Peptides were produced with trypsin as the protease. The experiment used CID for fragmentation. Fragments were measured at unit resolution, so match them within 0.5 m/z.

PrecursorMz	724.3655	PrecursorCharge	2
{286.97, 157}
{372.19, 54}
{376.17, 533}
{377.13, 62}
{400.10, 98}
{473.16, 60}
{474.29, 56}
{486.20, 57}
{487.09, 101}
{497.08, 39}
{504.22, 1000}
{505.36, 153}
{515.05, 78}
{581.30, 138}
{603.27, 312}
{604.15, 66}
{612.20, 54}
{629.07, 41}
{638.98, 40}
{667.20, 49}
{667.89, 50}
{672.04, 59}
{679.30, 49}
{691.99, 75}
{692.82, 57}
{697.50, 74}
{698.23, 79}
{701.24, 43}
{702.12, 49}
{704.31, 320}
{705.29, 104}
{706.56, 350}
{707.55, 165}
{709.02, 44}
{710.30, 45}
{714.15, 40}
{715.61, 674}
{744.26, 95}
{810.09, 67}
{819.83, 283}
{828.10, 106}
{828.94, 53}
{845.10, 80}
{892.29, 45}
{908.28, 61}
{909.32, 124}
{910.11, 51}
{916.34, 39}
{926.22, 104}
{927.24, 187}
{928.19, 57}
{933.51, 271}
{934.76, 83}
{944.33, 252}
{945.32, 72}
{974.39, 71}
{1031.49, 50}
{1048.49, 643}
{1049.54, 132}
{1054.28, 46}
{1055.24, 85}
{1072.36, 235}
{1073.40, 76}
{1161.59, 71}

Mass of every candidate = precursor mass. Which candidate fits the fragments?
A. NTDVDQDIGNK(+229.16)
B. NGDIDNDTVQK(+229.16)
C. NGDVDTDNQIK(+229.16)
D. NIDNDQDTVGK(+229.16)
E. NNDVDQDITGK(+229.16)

NGDIDNDTVQK(+229.16), labeled B.

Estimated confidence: 99%
What each peak is:
b3	286.97
a4	372.19
y1	376.17
y1 M+1	377.13
b4	400.10
y2-H2O	486.20
b5-H2O	497.08
y2	504.22
y2 M+1	505.36
b5	515.05
y8²⁺	581.30
y3	603.27
y3 M+1	604.15
b6-NH3	612.20
b6	629.07
y4	704.31
y4 M+1	705.29
prec-H2O²⁺	715.61
b7	744.26
b8	845.10
b9-H2O	926.22
b9-NH3	927.24
b9-NH3 M+1	928.19
y6	933.51
b9	944.33
b9 M+1	945.32
y7-NH3	1031.49
y7	1048.49
y7 M+1	1049.54
b10-H2O	1054.28
b10	1072.36
b10 M+1	1073.40
y8	1161.59